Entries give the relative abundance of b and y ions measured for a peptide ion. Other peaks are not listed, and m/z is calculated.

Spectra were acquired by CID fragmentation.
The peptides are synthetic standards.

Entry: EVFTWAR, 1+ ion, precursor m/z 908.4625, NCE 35
376.187 <3%> [b3]
432.235 <6%> [y3]
477.234 <3%> [b4]
533.283 <11%> [y4]
663.314 <23%> [b5]
680.352 <10%> [y5]
734.351 <18%> [b6]
779.420 <100%> [y6]

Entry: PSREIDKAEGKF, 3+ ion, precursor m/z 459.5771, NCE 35
166.086 <11%> [y1]
185.092 <2%> [b2]
276.145 <4%> [y5^2]
294.181 <2%> [y2]
340.192 <19%> [y6^2]
341.193 <3%> [b3]
349.677 <11%> [b6^2]
351.203 <10%> [y3]
397.706 <7%> [y7^2]
413.725 <27%> [b7^2]
449.243 <12%> [b8^2]
454.248 <51%> [y8^2]
470.236 <3%> [b4]
480.245 <8%> [y4]
513.764 <21%> [b9^2]
542.275 <6%> [b10^2]
551.282 <24%> [y5]
583.320 <6%> [b5]
596.820 <2%> [y10^2]
606.323 <100%> [b11^2]
640.336 <7%> [y11^2]
679.377 <5%> [y6]
698.347 <23%> [b6]
826.442 <3%> [b7]
1026.521 <1%> [b9]

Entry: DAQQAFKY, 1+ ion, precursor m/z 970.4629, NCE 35
310.176 <8%> [y2]
315.130 <9%> [b3]
443.188 <17%> [b4]
457.245 <25%> [y3]
514.226 <100%> [b5]
528.282 <25%> [y4]
656.340 <12%> [y5]
661.294 <99%> [b6]
784.399 <8%> [y6]
789.389 <12%> [b7]
855.436 <69%> [y7]

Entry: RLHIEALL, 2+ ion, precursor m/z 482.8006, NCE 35
245.186 <6%> [y2]
260.671 <2%> [b4^2]
270.192 <2%> [b2]
316.223 <2%> [y3]
325.193 <5%> [b5^2]
360.711 <100%> [b6^2]
404.750 <1%> [y7^2]
407.251 <6%> [b3]
417.253 <90%> [b7^2]
445.266 <3%> [y4]
520.335 <7%> [b4]
558.350 <2%> [y5]
649.378 <8%> [b5]
695.409 <2%> [y6]
720.415 <32%> [b6]
808.493 <2%> [y7]
833.499 <9%> [b7]

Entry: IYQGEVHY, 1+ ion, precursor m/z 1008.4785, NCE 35
319.140 <10%> [y2]
405.213 <2%> [b3]
418.208 <9%> [y3]
547.251 <1%> [y4]
591.277 <4%> [b5]
604.273 <9%> [y5]
690.346 <13%> [b6]
732.331 <6%> [y6]
827.405 <100%> [b7]
895.394 <7%> [y7]

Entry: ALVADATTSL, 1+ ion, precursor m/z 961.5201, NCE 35
355.234 <3%> [b4]
470.261 <7%> [b5]
492.266 <4%> [y5]
541.298 <27%> [b6]
607.293 <9%> [y6]
642.346 <54%> [b7]
678.330 <21%> [y7]
743.393 <67%> [b8]
777.399 <18%> [y8]
830.425 <100%> [b9]
890.483 <1%> [y9]

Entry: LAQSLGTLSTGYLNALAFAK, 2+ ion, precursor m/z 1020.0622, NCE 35
365.218 <7%> [y3]
400.219 <2%> [b4]
436.255 <13%> [y4]
513.303 <6%> [b5]
549.340 <7%> [y5]
570.325 <2%> [b6]
620.377 <8%> [y6]
671.372 <4%> [b7]
734.420 <20%> [y7]
735.404 <7%> [y14^2]
784.456 <17%> [b8]
820.456 <3%> [y16^2]
847.504 <18%> [y8]
863.972 <3%> [y17^2]
871.488 <7%> [b9]
928.002 <9%> [y18^2]
963.520 <6%> [y19^2]
972.536 <10%> [b10]
1010.567 <15%> [y9]
1029.557 <1%> [b11]
1067.588 <56%> [y10]
1168.636 <38%> [y11]
1192.621 <6%> [b12]
1255.668 <100%> [y12]
1305.705 <9%> [b13]
1368.752 <22%> [y13]
1419.748 <3%> [b14]
1469.800 <12%> [y14]
1490.785 <6%> [b15]
1526.821 <37%> [y15]
1603.869 <7%> [b16]
1639.905 <6%> [y16]
1674.906 <5%> [b17]
1726.937 <4%> [y17]
1821.974 <4%> [b18]
1893.012 <2%> [b19]

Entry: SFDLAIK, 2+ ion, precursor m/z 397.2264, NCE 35
147.113 <3%> [y1]
235.108 <27%> [b2]
260.197 <3%> [y2]
331.234 <4%> [y3]
350.135 <5%> [b3]
353.710 <3%> [y6^2]
444.318 <7%> [y4]
463.219 <1%> [b4]
534.256 <4%> [b5]
559.345 <100%> [y5]
647.340 <3%> [b6]
706.413 <3%> [y6]

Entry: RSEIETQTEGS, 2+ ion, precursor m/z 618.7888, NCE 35
292.114 <5%> [y3]
358.682 <3%> [b6^2]
373.183 <10%> [b3]
393.162 <25%> [y4]
422.712 <1%> [b7^2]
473.235 <18%> [b8^2]
486.267 <34%> [b4]
521.220 <12%> [y5]
537.757 <59%> [b9^2]
566.267 <100%> [b10^2]
716.357 <19%> [b6]
751.310 <14%> [y7]
844.416 <67%> [b7]
864.395 <5%> [y8]
945.464 <32%> [b8]
993.437 <2%> [y9]
1074.506 <34%> [b9]
1131.528 <2%> [b10]

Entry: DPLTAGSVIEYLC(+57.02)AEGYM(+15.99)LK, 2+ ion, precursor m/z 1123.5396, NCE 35
407.232 <4%> [y3]
427.219 <4%> [b4]
498.256 <6%> [b5]
555.277 <15%> [b6]
570.296 <4%> [y4]
627.317 <45%> [y5]
642.309 <6%> [b7]
741.378 <15%> [b8]
753.354 <2%> [y12^2]
756.360 <19%> [y6]
827.397 <100%> [y7]
854.462 <47%> [b9]
874.915 <11%> [y15^2]
910.434 <4%> [y16^2]
960.958 <6%> [y17^2]
983.504 <45%> [b10]
987.427 <94%> [y8]
1017.500 <15%> [y18^2]
1066.026 <8%> [y19^2]
1100.511 <70%> [y9]
1146.568 <26%> [b11]
1259.652 <55%> [b12]
1263.575 <60%> [y10]
1392.617 <77%> [y11]
1419.682 <47%> [b13]
1490.720 <19%> [b14]
1505.701 <85%> [y12]
1604.770 <19%> [y13]
1619.762 <30%> [b15]
1676.784 <9%> [b16]
1691.802 <13%> [y14]
1748.823 <17%> [y15]
1819.860 <9%> [y16]
1839.847 <9%> [b17]
1920.908 <9%> [y17]

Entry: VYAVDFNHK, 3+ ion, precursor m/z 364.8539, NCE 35
142.589 <3%> [y2^2]
147.113 <2%> [y1]
263.139 <16%> [b2]
273.145 <20%> [y4^2]
330.659 <2%> [y5^2]
334.176 <2%> [b3]
380.193 <6%> [y6^2]
398.215 <1%> [y3]
415.711 <100%> [y7^2]
433.245 <1%> [b4]
473.725 <1%> [b8^2]
497.243 <55%> [y8^2]
545.283 <2%> [y4]
548.271 <4%> [b5]
660.310 <5%> [y5]
759.378 <1%> [y6]

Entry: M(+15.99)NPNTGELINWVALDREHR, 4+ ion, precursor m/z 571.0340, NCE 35
262.086 <4%> [b2]
299.164 <1%> [y4^2]
312.178 <2%> [y2]
356.678 <1%> [y5^2]
394.544 <1%> [y9^3]
413.220 <3%> [y6^2]
432.558 <7%> [y10^3]
448.738 <5%> [y7^2]
470.253 <17%> [y11^3]
473.181 <2%> [b4]
498.273 <18%> [y8^2]
507.948 <20%> [y12^3]
550.962 <9%> [y13^3]
591.312 <18%> [y9^2]
597.322 <2%> [y4]
603.652 <4%> [y15^3]
631.250 <4%> [b6]
648.334 <100%> [y10^2]
674.017 <9%> [y17^3]
703.006 <1%> [b18^3]
704.876 <27%> [y11^2]
712.349 <2%> [y5]
760.293 <20%> [b7]
761.418 <36%> [y12^2]
825.939 <11%> [y13^2]
854.450 <3%> [y14^2]
873.377 <19%> [b8]
904.974 <1%> [y15^2]
986.461 <2%> [b9]

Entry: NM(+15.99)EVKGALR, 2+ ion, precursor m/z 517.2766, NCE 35
175.119 <12%> [y1]
262.086 <38%> [b2]
288.203 <12%> [y2]
359.240 <12%> [y3]
386.737 <12%> [y7^2]
391.128 <31%> [b3]
416.262 <100%> [y4]
460.255 <50%> [y8^2]
490.197 <38%> [b4]
544.357 <81%> [y5]
643.425 <62%> [y6]
772.468 <81%> [y7]
859.434 <12%> [b8]

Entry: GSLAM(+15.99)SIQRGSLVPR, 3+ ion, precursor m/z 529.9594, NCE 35
258.145 <5%> [b3]
272.172 <6%> [y2]
329.182 <8%> [b4]
371.240 <22%> [y3]
392.743 <30%> [y7^2]
456.772 <18%> [y8^2]
476.217 <35%> [b5]
480.750 <19%> [b9^2]
484.324 <22%> [y4]
509.261 <16%> [b10^2]
513.314 <18%> [y9^2]
552.777 <24%> [b11^2]
556.830 <28%> [y10^2]
563.249 <3%> [b6]
571.356 <12%> [y5]
609.319 <16%> [b12^2]
628.378 <13%> [y6]
630.348 <56%> [y11^2]
658.853 <7%> [b13^2]
665.867 <100%> [y12^2]
676.333 <6%> [b7]
707.380 <2%> [b14^2]
722.409 <12%> [y13^2]
765.925 <2%> [y14^2]
804.392 <7%> [b8]
912.537 <2%> [y8]
960.493 <1%> [b9]